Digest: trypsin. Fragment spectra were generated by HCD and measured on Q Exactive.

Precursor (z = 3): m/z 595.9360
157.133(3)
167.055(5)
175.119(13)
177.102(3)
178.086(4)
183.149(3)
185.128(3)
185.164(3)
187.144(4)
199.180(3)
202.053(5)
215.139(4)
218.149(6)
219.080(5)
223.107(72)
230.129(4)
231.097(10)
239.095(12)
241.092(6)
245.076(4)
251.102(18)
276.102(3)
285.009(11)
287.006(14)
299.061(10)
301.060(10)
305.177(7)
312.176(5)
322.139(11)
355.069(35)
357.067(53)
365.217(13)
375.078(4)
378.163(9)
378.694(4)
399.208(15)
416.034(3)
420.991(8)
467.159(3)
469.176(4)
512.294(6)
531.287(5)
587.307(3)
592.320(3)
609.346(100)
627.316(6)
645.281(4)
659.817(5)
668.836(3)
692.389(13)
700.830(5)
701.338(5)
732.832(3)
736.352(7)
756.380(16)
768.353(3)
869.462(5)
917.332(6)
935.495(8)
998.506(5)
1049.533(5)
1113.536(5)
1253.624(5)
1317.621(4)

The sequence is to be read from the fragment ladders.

The precursor is at m/z 595.9360, its charge is 3+, and its neutral mass is 1784.786 Da.

y fragments, read from the C-terminus, starting with one water and one proton (19.018):
y1 175.119: +156.101 = R
y2 312.176: +137.057 = H
y3 399.208: +87.032 = S
y4 512.294: +113.086 = L/I
y5 609.346: +97.052 = P
y6 756.380: +147.034 = M(+15.99)
y7 869.462: +113.082 = L/I
y8 998.506: +129.044 = E
y9 1113.536: +115.030 = D
y11 1317.621: +204.085 = a gap (could be F + G, in either order)
Taking the last y ion from MH+ leaves 468.17 = a gap (residues unknown)

b series, N-terminal residue first, counted from a proton (1.007):
b2 251.102: +250.095 = a gap (could be S + Y, in either order)
b3 322.139: +71.037 = A
b4 469.176: +147.037 = M(+15.99)
b? 917.332: +448.156 = a gap (residues unknown)

Reading, N- to C-terminus: [250.095]AM(ox)[204.085]DELM(ox)PLSHR (unresolved stretches are given as masses). Mass does not tell L from I, so L stands for either.

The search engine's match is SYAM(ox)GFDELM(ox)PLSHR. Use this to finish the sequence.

The gap of 250.095 is SY, calculated 250.095.
The gap of 204.085 is GF, calculated 204.090.
Whole peptide: calculated 1784.786 Da, measured 1784.786.

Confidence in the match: near certain
Assignments:
175.119	y1+
219.080	AM(ox) internal
223.107	a2+
245.076	DE internal
251.102	b2+
276.102	AM(ox)G internal
305.177	y5++
312.176	y2+
322.139	b3+
378.694	y6++
399.208	y3+
467.159	M(ox)GFD internal
469.176	b4+
512.294	y4+
592.320	y5-NH3+
609.346	y5+
700.830	y12-CH4SO++
701.338	y12-CH4SO++ isotope
732.832	y12++
736.352	y13-CH4SO++
756.380	y6+
768.353	y13++
869.462	y7+
917.332	b8+
998.506	y8+
1049.533	y9-CH4SO+
1113.536	y9+
1253.624	y11-CH4SO+
1317.621	y11+